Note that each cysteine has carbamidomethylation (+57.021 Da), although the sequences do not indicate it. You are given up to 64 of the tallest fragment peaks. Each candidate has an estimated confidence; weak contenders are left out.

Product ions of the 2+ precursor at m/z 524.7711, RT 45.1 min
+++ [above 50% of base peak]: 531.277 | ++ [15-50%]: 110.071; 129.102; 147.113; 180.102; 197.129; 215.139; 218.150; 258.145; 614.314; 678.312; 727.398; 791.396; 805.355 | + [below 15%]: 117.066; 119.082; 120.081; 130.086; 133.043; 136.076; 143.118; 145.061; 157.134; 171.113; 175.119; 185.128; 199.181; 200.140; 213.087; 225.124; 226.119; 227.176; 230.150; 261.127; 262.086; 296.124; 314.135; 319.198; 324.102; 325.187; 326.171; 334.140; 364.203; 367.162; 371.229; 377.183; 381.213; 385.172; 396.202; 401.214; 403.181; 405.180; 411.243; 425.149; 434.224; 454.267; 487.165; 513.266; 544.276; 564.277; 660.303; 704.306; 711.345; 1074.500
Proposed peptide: SGIIM(ox)PDTAK
How sure: very high
Other candidates: -
Monoisotopic mass: 1047.5270 Da
Bond coverage: 8 of 9
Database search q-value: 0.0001
Measured neutral mass: 1047.528 Da
Marked peaks: 117.066 (a(2)); 129.102 (y(1)-H2O); 130.086 (y(1)-NH3); 143.118 (int. GI-CO); 145.061 (b(2)); 147.113 (y(1)); 171.113 (int. GI); 199.181 (int. II-CO); 200.140 (y(2)-H2O); 213.087 (int. PD); 218.150 (y(2)); 227.176 (int. II); 230.150 (a(3)); 258.145 (b(3)); 261.127 (int. IM(ox)); 296.124 (int. PDT-H2O); 314.135 (int. PDT); 319.198 (y(3)); 364.203 (y(7)-CH4SO++); 371.229 (b(4)); 385.172 (int. PDTA); 396.202 (y(7)++); 434.224 (y(4)); 454.267 (b(5)-CH4SO); 513.266 (y(5)-H2O); 531.277 (y(5)); 614.314 (y(6)-CH4SO); 660.303 (y(6)-H2O); 678.312 (y(6)); 727.398 (y(7)-CH4SO); 791.396 (y(7))

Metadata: Organism of origin: Dehalobacter restrictus. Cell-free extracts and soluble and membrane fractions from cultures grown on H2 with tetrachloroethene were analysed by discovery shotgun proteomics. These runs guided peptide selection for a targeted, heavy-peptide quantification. Protease for the digest: trypsin. Instrument: Orbitrap Exploris 480, HCD.